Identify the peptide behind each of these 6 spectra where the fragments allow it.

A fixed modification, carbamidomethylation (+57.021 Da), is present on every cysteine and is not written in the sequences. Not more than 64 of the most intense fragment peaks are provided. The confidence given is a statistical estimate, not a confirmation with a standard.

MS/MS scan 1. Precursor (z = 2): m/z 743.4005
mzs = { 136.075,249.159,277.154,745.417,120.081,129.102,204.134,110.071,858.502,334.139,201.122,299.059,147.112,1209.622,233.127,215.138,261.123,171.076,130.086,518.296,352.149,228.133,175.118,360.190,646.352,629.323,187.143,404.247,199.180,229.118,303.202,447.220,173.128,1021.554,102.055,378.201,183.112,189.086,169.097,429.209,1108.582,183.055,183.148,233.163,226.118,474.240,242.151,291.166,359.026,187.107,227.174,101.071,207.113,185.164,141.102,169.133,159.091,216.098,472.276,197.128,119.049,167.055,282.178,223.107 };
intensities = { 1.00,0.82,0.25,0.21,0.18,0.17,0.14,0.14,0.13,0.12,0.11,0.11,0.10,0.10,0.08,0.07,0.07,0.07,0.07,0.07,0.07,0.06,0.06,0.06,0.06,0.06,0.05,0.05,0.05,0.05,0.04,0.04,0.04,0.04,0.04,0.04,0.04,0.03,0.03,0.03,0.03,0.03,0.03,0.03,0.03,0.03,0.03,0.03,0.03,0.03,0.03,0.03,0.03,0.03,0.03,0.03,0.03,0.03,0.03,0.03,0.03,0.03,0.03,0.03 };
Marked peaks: none
Suggested sequence: no confident match

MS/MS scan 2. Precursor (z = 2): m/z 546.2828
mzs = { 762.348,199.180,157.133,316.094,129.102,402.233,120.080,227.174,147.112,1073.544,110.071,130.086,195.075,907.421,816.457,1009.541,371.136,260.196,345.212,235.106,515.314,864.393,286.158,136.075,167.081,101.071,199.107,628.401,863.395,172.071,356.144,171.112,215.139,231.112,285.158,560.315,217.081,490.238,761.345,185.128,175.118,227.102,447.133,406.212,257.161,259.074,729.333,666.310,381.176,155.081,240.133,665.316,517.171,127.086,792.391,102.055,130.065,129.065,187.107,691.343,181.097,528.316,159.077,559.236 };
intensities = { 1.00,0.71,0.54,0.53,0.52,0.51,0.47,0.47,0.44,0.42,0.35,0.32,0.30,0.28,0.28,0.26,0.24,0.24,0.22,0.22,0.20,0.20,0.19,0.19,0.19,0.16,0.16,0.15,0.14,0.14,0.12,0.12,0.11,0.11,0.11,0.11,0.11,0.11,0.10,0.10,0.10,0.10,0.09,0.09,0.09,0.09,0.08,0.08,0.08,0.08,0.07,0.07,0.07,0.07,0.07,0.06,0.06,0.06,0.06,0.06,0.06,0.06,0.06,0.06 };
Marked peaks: a1+ (101.07), y1-H2O+ (129.10), y1-NH3+ (130.09), y1+ (147.11), b2-NH3+ (259.07), b3-NH3+ (316.09), y3+ (345.21), y4+ (402.23), b4-NH3+ (447.13), y5+ (515.31), b5-H2O+ (559.24), y6+ (628.40), b7-H2O+ (729.33), y8+ (816.46)
Suggested sequence: QM(+15.99)GMLLGPTK (secure)

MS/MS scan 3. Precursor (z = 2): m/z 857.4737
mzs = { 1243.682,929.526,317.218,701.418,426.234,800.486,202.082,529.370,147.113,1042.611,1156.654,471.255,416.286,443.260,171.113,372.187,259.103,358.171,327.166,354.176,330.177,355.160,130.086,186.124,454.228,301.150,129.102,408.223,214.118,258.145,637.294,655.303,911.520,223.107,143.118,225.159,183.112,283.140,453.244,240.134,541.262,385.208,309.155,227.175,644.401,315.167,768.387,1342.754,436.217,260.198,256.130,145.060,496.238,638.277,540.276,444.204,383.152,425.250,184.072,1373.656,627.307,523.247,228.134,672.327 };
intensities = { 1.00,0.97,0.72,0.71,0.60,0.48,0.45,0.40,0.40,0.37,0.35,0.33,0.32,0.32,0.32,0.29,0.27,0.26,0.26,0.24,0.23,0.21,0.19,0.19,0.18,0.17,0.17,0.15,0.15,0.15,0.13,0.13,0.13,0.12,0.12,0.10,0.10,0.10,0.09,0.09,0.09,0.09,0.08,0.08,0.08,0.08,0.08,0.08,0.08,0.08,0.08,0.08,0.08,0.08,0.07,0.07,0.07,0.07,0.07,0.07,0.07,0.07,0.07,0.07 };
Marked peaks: y1-H2O+ (129.10), y1-NH3+ (130.09), a2+ (143.12), y1+ (147.11), b2+ (171.11), int NSV-H2O (283.14), int NSV (301.15), b4-H2O+ (354.18), b4-NH3+ (355.16), b4+ (372.19), a5+ (443.26), b5-H2O+ (453.24), b5-NH3+ (454.23), b5+ (471.26), b6-H2O+ (540.28), b6-NH3+ (541.26), y11+ (1342.75)
Suggested sequence: VANSVSLQLQELERK (favoured) or VASNVSLQLQELERK (outside chance)
Two adjacent residues could be the other way round.

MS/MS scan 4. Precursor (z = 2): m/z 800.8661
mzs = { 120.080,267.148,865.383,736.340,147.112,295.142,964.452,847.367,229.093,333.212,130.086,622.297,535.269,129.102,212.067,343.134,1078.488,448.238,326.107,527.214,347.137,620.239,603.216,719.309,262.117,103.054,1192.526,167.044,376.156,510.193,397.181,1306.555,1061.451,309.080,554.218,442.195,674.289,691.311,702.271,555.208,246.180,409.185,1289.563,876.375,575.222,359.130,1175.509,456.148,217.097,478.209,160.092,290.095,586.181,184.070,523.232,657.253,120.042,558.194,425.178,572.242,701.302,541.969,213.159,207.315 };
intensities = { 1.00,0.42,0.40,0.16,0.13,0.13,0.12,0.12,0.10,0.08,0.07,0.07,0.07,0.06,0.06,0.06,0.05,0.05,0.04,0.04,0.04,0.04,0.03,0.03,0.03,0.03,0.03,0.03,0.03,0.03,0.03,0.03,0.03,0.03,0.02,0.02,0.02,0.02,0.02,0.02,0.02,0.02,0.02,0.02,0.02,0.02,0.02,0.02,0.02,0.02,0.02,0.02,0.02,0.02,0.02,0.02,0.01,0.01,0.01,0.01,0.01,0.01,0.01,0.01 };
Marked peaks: none
Suggested sequence: unidentified

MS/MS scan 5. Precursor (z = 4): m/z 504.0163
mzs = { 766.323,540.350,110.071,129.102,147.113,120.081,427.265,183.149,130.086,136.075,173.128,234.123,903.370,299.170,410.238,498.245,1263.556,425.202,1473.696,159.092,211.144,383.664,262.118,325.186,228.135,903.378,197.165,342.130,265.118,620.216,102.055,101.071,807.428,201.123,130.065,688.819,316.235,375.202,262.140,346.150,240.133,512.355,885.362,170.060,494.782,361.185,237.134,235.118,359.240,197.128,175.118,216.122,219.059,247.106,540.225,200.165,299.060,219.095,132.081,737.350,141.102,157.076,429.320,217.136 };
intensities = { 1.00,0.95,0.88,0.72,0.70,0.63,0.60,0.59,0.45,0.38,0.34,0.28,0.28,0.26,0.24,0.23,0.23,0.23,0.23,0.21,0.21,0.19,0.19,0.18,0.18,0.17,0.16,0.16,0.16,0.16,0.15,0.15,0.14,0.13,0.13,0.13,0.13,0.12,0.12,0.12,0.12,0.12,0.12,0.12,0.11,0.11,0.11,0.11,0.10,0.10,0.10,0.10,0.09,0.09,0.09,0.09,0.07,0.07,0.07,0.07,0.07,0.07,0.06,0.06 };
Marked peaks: none
Suggested sequence: none found

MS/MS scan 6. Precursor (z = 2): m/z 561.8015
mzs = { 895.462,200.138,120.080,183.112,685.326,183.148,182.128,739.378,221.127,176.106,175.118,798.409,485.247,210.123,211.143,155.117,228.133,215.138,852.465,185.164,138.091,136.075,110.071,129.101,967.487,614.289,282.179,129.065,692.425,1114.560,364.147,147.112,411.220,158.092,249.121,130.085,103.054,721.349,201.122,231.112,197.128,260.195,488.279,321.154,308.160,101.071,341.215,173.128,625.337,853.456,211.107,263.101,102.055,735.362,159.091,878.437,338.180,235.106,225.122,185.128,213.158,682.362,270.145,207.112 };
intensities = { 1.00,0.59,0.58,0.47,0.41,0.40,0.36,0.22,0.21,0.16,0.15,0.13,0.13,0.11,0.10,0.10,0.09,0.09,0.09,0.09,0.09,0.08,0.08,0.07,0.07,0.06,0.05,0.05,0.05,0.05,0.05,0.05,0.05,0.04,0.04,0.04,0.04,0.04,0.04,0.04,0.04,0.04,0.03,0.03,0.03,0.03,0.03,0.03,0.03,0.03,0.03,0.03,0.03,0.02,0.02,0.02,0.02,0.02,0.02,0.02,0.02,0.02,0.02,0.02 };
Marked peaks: a1+ (101.07), imm E (102.06), imm F (120.08), imm Y (136.08), y1-NH3+ (158.09), y1+ (175.12), int PI-CO (183.15), int IA (185.13), int VP (197.13), a2+ (200.14), b2-H2O+ (210.12), b2-NH3+ (211.11), int PI (211.14), b2+ (228.13), int PIA (282.18), b3-NH3+ (308.16), y2-NH3+ (321.15), y2+ (338.18), int PIAE (411.22), y3+ (485.25), y4+ (614.29), y5+ (685.33), int PIAEFY (721.35), y6+ (798.41), y7-NH3+ (878.44), y7+ (895.46)
Suggested sequence: QVPIAEFYR (secure)

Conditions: Digestion of the proteins employed trypsin. The measurements were made on Q Exactive. Charge deconvolution was applied to those fragments whose charge was readable.